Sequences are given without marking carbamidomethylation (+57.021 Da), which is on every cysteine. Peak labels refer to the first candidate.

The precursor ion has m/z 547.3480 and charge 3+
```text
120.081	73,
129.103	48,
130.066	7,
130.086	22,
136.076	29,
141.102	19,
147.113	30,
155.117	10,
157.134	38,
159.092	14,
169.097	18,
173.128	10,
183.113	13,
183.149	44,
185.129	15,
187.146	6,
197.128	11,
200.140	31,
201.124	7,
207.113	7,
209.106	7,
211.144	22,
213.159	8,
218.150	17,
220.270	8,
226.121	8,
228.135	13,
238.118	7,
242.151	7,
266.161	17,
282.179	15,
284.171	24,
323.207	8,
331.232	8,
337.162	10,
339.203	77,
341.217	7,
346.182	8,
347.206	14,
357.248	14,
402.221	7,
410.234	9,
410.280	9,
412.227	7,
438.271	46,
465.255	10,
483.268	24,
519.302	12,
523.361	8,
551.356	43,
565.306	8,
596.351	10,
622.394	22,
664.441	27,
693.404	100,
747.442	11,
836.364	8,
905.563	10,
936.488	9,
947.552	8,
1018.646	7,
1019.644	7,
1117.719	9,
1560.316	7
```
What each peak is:
- 693.404: y6
- 339.203: int(PLQ)
- 129.103: y1-H2O
- 438.271: int(PLQV)
- 551.356: int(PLQVI)
- 157.134: a2
- 147.113: y1
- 664.441: int(PLQVII)
- 483.268: y4
- 284.171: y2
- 130.086: y1-NH3
- 622.394: b6
- 266.161: y2-H2O
- 282.179: b3
- 185.129: b2
- 347.206: y6++
- 337.162: int(AQH)
- 465.255: y4-H2O
- 596.351: y5
- 905.563: y8
- 1117.719: y10
- 1019.644: y9 isotope
- 341.217: int(LQV)
- 1018.646: y9
- 412.227: y3
Rank 1: IAPLQVIIVPIAQHK
Match probability: 99%
Alternatives: none
Mods: none | Calculated monoisotopic mass: 1639.0185 Da | Error: +2.2 ppm | Explained intensity: 55% | Bonds covered: 11 of 14 | Precursor neutral mass: 1639.022 Da | Order taken from the database: I1-A2, L4-Q5, I8-V9

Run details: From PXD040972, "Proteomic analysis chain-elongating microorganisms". Experimental condition: organism: Clostridium kluyveri-dominated enrichment culture; material: cell pellet; medium: mineral medium. The protease used was trypsin. Spectra were recorded on Q Exactive using HCD fragmentation.